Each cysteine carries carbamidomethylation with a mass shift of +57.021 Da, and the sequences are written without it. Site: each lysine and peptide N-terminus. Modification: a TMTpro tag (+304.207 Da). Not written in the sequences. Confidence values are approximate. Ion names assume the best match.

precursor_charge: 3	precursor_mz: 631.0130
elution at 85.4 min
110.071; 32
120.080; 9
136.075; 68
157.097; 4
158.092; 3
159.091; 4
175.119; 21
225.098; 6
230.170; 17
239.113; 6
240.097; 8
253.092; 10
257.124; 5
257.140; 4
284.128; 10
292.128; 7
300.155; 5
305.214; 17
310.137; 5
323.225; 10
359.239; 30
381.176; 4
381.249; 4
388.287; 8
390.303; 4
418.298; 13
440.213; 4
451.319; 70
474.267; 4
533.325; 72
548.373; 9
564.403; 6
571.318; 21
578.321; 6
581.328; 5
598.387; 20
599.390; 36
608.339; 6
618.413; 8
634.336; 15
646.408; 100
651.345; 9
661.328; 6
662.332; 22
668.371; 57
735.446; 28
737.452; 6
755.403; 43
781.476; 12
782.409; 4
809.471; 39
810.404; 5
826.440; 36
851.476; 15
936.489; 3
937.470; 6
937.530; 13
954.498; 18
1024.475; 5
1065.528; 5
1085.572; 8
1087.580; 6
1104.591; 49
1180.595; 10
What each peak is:
m/z 175.119: y_1 +R
m/z 359.239: y_3 +AL
m/z 474.267: y_4 +D
m/z 571.318: y_5 +P
m/z 668.371: y_6 +P
m/z 755.403: y_7 +S
m/z 826.440: y_8 +A
m/z 954.498: y_9 +Q
m/z 418.298: b_1 +I
m/z 533.325: b_2 +D
m/z 646.408: b_3 +L
m/z 809.471: b_4 +Y
m/z 937.530: b_5 +Q
m/z 158.092: y_1-NH3
m/z 651.345: y_6-NH3
m/z 936.489: y_9-H2O
m/z 937.470: y_9-NH3
m/z 1065.528: y_10-NH3
m/z 390.303: a_1
m/z 618.413: a_3
m/z 781.476: a_4
m/z 257.124: int(QQ)
m/z 292.128: int(YQ)
m/z 300.155: int(DAL)
m/z 310.137: int(PPD)
m/z 381.176: int(PPDA)
m/z 136.075: Y immonium
m/z 305.214: intact tag
Interpretation: IDLYQQASPPDALR
Confidence: 99%
Elemental formula: C78[13C]7H136N20[15N]2O26 | Monoisotopic mass: 1890.0172 Da | Mass error: +0.0 ppm | Intensity explained: 57% | Cleavages seen: 12 of 13 | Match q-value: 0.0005 | Stretches of unproven order: A12-L13

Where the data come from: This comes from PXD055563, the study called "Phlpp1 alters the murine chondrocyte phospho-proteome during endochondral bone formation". The sample was sourced from Mus musculus. The sample: material: chondrocytes; extract: total protein (unenriched); fraction: 03. The peptides result from digestion with trypsin. Analysis was carried out on Orbitrap Fusion Lumos.